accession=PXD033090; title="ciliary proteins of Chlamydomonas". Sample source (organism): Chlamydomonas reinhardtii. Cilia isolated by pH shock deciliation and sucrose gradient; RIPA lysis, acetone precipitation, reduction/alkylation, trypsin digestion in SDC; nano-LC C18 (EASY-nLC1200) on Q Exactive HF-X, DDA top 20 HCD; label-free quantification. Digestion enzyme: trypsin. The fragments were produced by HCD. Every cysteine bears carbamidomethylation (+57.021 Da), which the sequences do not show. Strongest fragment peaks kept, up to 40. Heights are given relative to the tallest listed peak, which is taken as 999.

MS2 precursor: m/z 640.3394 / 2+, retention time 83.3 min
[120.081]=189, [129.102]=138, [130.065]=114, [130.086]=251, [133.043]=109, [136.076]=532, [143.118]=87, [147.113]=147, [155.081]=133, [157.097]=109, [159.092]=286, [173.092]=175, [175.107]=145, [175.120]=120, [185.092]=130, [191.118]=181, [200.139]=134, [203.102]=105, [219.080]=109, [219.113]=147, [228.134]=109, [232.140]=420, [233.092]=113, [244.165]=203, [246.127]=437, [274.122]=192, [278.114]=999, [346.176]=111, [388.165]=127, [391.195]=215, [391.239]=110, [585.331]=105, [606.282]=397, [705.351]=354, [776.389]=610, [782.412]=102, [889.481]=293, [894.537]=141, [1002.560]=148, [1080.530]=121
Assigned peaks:
175.120	y1 +R
232.140	y2 +G
606.282	y6
705.351	y7 +V
776.389	y8 +A
889.481	y9 +L
1002.560	y10 +L
278.114	b2 +YN
391.195	b3 +L
129.102	VG-CO internal
157.097	VG internal
175.107	TT-CO internal
185.092	TT-H2O internal
200.139	NL-CO internal
203.102	TT internal
228.134	NL internal
136.076	Imm-Y
Best match: YNLLAVGTTDGR
Confidence: confident
Theoretical neutral mass: 1278.6568 Da; Mass error: +5.8 ppm; Backbone bonds with an ion: 7 of 11; Precursor neutral mass: 1278.664 Da